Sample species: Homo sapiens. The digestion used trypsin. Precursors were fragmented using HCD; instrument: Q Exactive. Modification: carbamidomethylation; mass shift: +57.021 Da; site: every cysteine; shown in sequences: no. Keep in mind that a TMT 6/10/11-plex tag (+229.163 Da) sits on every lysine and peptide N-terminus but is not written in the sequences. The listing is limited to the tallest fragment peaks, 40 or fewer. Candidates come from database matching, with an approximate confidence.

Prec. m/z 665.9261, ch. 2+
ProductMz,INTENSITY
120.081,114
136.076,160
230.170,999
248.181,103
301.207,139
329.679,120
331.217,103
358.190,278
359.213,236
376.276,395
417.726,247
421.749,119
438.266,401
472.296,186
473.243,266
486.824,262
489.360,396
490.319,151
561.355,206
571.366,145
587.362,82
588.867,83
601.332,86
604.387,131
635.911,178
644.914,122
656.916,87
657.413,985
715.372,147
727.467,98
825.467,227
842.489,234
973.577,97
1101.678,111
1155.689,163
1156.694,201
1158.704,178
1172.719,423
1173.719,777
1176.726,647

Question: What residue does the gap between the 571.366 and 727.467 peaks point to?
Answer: The step is 156.101; arginine (R) has residue mass 156.101 and matches it.

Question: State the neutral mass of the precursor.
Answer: Result 1329.838 Da; calc: (m/z − 1.00728) × 2.

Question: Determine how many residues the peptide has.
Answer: Number of residues: 7.

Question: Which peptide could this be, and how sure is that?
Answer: EIVRDIK
Confidence in the match: 99%
Alternatives: n/a

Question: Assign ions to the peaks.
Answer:
- 376.276: y(1)
- 489.360: y(2)
- 604.387: y(3)
- 486.824: y(6)^2+
- 359.213: b(1)
- 472.296: b(2)
- 571.366: b(3)
- 727.467: b(4)
- 842.489: b(5)
- 421.749: b(5)^2+
- 587.362: y(3)-NH3
- 825.467: b(5)-NH3
- 331.217: a(1)
- 656.916: prec-H2O^2+
- 657.413: prec-NH3^2+
- 230.170: cleaved tag

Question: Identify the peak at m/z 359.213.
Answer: m/z 359.213 is due to b(1), that is, the first residue (E), charge 1+.

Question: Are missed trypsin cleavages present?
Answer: 1 found, after R4.

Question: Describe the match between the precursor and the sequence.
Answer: The calculated m/z equals 665.9266; accordingly, the error equals -0.7 ppm.

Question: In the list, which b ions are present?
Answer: b1, b2, b3, b4 and b5.